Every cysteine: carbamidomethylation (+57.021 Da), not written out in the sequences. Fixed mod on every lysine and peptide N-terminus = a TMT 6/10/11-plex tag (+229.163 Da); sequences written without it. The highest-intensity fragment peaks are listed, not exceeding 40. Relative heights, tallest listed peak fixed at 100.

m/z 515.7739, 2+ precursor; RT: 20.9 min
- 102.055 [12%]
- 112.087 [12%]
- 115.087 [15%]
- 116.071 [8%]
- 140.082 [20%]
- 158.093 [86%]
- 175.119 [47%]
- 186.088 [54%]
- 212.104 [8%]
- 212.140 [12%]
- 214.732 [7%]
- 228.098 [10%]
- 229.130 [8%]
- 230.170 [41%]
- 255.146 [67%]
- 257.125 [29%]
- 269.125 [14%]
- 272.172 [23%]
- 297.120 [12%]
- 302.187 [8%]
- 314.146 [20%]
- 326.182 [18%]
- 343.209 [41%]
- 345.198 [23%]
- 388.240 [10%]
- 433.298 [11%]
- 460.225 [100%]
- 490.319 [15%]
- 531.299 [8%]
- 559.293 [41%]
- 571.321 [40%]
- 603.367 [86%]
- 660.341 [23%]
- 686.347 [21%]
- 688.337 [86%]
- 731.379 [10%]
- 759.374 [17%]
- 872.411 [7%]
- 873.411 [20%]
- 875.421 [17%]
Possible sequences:
  DDVEAPR | firm
Chemical formula: C40[13C]4H72N11[15N]O16; Explained intensity: 65%; Bond coverage: 6 of 6; Taxon: Mus musculus; Measured neutral mass: 1029.533 Da
Peaks accounted for: 460.225 [b2], 158.093 [y1-NH3], 688.337 [b4], 255.146 [y2-NH3], 175.119 [y1], 230.170 [intact tag], 343.209 [y3], 559.293 [b3], 571.321 [y5], 345.198 [b1], 272.172 [y2], 660.341 [a4], 686.347 [y6], 326.182 [y3-NH3], 759.374 [b5], 112.087 [imm. R-NH3], 102.055 [imm. E], 731.379 [a5], 531.299 [a3]

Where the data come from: Organism: Mus musculus. Conditions of this sample: material: skeletal muscle. Proteins were subjected to digestion with trypsin. The mass spectrometer used for acquisition was Q Exactive HF.